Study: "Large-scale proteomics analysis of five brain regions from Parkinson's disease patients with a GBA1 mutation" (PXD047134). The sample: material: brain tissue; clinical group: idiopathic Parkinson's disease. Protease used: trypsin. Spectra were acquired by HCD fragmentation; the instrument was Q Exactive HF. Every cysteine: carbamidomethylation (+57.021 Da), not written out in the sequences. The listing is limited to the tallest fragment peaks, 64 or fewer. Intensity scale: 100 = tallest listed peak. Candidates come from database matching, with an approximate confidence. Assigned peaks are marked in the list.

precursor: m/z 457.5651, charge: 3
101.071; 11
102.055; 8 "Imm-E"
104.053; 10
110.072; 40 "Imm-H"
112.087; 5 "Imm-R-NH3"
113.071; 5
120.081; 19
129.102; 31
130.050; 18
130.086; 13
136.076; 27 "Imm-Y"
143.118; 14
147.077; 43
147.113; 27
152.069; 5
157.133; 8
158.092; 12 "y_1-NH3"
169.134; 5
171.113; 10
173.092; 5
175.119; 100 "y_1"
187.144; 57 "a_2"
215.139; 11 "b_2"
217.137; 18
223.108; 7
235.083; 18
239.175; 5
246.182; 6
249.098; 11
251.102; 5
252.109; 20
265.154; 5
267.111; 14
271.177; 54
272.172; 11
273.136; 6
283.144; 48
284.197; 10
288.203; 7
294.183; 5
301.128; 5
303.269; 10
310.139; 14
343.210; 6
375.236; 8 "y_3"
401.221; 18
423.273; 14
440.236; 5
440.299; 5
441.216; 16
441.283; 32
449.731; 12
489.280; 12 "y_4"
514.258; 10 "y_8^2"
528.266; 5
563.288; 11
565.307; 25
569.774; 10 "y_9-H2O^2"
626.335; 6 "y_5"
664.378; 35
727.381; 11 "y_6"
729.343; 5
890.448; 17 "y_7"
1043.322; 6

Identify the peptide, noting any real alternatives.
TLEHYTHNTVR
Confidence: 99%
Next best: nothing close